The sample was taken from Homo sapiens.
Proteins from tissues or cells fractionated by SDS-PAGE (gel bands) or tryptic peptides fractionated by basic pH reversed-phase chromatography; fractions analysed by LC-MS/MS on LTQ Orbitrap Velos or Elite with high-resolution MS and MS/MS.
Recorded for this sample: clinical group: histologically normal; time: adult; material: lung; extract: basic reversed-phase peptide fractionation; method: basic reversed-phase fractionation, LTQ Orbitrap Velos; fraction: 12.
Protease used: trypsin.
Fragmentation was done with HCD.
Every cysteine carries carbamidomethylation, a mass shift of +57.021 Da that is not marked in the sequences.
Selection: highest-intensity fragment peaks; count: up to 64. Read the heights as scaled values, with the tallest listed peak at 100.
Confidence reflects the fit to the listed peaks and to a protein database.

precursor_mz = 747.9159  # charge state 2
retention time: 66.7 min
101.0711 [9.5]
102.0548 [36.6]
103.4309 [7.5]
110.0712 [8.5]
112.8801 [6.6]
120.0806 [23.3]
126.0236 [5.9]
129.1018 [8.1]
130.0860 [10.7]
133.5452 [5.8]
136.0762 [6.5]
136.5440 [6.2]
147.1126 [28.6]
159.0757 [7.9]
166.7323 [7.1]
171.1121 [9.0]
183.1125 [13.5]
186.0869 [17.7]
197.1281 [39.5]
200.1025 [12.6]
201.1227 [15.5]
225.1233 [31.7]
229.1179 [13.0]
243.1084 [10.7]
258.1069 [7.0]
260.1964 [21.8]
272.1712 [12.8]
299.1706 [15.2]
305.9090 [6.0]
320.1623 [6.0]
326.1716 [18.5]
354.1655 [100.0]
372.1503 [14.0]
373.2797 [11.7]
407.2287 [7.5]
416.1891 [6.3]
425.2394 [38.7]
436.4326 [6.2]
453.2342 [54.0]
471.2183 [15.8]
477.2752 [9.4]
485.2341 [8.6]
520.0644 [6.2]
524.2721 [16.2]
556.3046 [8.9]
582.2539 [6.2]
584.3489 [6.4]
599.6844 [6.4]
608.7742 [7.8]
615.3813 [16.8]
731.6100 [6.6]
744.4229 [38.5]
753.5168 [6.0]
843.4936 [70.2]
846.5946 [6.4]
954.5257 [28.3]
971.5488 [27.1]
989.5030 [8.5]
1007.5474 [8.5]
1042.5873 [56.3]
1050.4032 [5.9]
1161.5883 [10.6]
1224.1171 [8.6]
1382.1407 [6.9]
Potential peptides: {"[-17.0265]-QLEVAQVENQLLK": "99%"}
Monoisotopic mass: 1493.8090 Da; Intensity explained: 74%; Cleavages seen: 10 of 12; Protein match: Myocardial zonula adherens protein (MYZAP, P0CAP1); Residues: 212-224; Neutral mass: 1493.817 Da; Residues the ladder does not order: Q1-L2, N9-Q10
Labelled peaks: imm(Q) = 101.07, imm(E) = 102.05, y(1)-H2O = 129.10, y(1)-NH3 = 130.09, y(1) = 147.11, internal VA = 171.11, a(2) = 197.13, internal AQ = 200.10, internal EV-CO = 201.12, b(2) = 225.12, internal EV = 229.12, internal NQ = 243.11, y(2) = 260.20, internal VAQ = 299.17, a(3) = 326.17, b(3) = 354.17, internal ENQ = 372.15, y(3) = 373.28, a(4) = 425.24, b(4) = 453.23, internal QVEN = 471.22, y(8)-H2O^2+ = 477.28, internal ENQL = 485.23, b(5) = 524.27, y(5) = 615.38, y(6) = 744.42, y(7) = 843.49, y(8)-NH3 = 954.53, y(8) = 971.55, y(9) = 1042.59